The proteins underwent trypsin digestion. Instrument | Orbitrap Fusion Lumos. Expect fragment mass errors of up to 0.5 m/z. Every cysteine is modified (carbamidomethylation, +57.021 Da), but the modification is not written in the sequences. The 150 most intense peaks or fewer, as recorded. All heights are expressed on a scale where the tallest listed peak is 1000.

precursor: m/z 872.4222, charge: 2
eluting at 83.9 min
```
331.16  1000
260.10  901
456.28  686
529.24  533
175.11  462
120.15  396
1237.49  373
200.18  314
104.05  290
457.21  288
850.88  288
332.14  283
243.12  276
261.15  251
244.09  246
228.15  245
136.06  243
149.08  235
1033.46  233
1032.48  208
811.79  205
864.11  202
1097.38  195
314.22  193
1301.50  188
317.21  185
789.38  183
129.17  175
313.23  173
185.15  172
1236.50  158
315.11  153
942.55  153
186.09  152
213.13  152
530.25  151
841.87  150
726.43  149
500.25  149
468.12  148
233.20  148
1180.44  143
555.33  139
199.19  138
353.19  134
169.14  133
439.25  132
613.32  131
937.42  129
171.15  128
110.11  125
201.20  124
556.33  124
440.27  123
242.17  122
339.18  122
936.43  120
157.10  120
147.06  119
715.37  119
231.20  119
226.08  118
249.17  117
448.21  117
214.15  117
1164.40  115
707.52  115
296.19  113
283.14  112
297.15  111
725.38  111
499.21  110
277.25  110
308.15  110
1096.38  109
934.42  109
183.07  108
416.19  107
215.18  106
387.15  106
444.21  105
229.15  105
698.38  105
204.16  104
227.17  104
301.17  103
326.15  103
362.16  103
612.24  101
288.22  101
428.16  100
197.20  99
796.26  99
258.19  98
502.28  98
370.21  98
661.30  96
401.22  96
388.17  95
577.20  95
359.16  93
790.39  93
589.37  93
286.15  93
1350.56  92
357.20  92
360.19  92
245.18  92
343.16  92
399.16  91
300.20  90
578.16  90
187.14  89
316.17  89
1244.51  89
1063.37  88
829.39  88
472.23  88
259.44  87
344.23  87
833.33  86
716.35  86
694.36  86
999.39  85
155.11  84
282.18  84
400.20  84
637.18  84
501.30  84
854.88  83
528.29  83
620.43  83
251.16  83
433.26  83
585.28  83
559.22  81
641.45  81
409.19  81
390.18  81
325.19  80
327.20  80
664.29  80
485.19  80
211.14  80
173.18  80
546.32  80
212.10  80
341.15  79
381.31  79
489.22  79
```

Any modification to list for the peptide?
Reportable modification: yes; oxidation on M10.

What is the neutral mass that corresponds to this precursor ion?
1742.830 Da, calculated as (m/z − 1.00728) × 2.

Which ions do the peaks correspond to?
F immonium 120.15 | y1-H2O 157.10 | y1 175.11 | b2-H2O 242.17 | b2-NH3 243.12 | b2 260.10 | y2 288.22 | b3 331.16 | y3-H2O 341.15 | y3 359.16 | a4 416.19 | b4 444.21 | y4 456.28 | y4 isotope 457.21 | y5 555.33 | y7 789.38 | y8 936.43 | b8-H2O 937.42 | y9 1096.38

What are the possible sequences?
MQALGFCFSM(ox)VPAIR - firm